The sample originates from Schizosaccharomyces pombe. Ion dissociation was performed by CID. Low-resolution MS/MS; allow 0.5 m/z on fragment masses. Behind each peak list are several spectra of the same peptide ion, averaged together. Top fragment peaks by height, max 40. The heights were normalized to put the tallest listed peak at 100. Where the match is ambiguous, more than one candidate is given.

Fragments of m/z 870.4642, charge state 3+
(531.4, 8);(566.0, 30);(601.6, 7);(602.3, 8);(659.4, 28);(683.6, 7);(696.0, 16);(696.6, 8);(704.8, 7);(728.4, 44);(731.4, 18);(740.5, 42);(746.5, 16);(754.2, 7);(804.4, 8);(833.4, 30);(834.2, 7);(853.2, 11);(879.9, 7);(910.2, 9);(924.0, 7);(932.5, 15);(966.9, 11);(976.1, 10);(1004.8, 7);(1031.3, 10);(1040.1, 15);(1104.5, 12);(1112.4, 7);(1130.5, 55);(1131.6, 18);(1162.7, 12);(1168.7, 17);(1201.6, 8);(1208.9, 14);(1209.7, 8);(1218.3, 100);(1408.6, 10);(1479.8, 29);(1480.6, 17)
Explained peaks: y4 (531.4) | y5 +A (602.3) | y6 +G (659.4) | y7 +S (746.5) | y8 +S (833.4) | y11 +PSI (1130.5) | y11++ (566.0) | y12 +A (1201.6) | y12++ (601.6) | b13 (1408.6) | b13++ (704.8) | b14 +A (1479.8) | b14++ (740.5) | b18++ (932.5) | b19++ +S (976.1) | b20++ +G (1004.8) | b22++ +AE (1104.5) | b23++ +Q (1168.7) | b24++ +V (1218.3) | y7-H2O (728.4) | b13-H2O++ (696.0) | b14-H2O++ (731.4) | b17-H2O++ (879.9) | y11 13C (1131.6)
Possible sequences:
1. DTLTTVIHDLVSLAPSISSGAEQVR, 90%
Modified residues: none
Molecular formula: C112H189N31O40
Intensity explained: 77%
From protein: Phenylalanine--tRNA ligase, mitochondrial (mfs1, O74952)
Location: 220-244
Residues whose order the peaks leave open: D1-L13, P15-I17